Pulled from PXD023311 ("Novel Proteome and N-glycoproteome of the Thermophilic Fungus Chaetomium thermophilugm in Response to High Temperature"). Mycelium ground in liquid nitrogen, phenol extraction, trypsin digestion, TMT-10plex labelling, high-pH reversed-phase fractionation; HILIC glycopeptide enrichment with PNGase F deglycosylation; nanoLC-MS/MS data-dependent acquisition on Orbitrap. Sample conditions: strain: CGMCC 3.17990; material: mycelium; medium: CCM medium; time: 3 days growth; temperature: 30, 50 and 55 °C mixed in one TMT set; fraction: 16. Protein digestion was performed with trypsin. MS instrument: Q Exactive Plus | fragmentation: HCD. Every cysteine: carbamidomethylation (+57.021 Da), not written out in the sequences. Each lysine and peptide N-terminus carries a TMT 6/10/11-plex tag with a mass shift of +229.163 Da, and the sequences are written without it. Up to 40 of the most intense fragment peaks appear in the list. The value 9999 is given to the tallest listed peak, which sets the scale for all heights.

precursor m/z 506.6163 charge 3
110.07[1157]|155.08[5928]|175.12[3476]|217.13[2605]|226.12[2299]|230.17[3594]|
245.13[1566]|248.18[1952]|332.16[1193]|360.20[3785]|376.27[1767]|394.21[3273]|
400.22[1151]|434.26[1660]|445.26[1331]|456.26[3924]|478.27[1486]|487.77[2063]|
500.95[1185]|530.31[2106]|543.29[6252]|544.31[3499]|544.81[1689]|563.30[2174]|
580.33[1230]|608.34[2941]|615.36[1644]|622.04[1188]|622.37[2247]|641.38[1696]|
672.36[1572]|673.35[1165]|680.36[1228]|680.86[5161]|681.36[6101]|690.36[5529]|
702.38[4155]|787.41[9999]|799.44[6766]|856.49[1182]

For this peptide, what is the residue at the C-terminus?
Arginine (R)

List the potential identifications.
1. GFERPSAIQQR, near certain, 99%

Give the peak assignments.
  175.12 y(1)
  230.17 tag ion
  360.20 b(4)++
  400.22 y(7)++
  434.26 b(2)
  478.27 y(8)++
  487.77 b(7)++
  500.95 precursor-NH3+++
  544.31 y(4)
  563.30 b(3)
  608.34 b(9)++
  615.36 y(5)
  672.36 b(10)++
  702.38 y(6)
  799.44 y(7)

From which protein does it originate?
ATP-dependent RNA helicase eIF4A (CTHT_0067210, G0SGQ7, Chaetomium thermophilum), residues 43 to 53.

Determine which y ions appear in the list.
y1, y4, y5, y6, y7 and y8.

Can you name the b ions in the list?
b2, b3, b4, b7, b9 and b10.